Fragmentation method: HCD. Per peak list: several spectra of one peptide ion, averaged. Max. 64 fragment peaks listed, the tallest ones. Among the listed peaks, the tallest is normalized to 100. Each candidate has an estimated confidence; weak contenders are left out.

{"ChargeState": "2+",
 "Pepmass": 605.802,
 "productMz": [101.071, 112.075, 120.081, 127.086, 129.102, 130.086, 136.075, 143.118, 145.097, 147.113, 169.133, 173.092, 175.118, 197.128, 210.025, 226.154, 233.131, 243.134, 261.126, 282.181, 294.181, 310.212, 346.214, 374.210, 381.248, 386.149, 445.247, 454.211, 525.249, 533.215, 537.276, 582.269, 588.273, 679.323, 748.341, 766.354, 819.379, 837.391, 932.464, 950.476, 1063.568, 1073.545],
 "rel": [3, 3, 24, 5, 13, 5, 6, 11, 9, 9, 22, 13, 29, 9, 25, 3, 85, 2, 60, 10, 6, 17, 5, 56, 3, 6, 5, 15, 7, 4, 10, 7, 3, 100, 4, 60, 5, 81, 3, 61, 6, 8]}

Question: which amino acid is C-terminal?
K, that is, lysine.

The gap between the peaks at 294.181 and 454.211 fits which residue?
A residue mass of 160.031, that of cysteine (C) with carbamidomethylation, matches the observed gap of 160.030.

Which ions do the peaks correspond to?
147.113,y1
294.181,y2
454.211,y3
525.249,y4
582.269,y5
679.323,y6
766.354,y7
837.391,y8
950.476,y9
1063.568,y10
261.126,b2
374.210,b3
445.247,b4
129.102,y1-H2O
130.086,y1-NH3
748.341,y7-H2O
819.379,y8-H2O
932.464,y9-H2O
197.128,b2-CH4SO
310.212,b3-CH4SO
381.248,b4-CH4SO
233.131,a2
346.214,a3
386.149,int(PGAC[Carbamidomethyl])
533.215,int(PGAC[Carbamidomethyl]F)
120.081,Imm-F

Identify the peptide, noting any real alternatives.
M[Oxidation]LLASPGAC[Carbamidomethyl]FK (almost certain)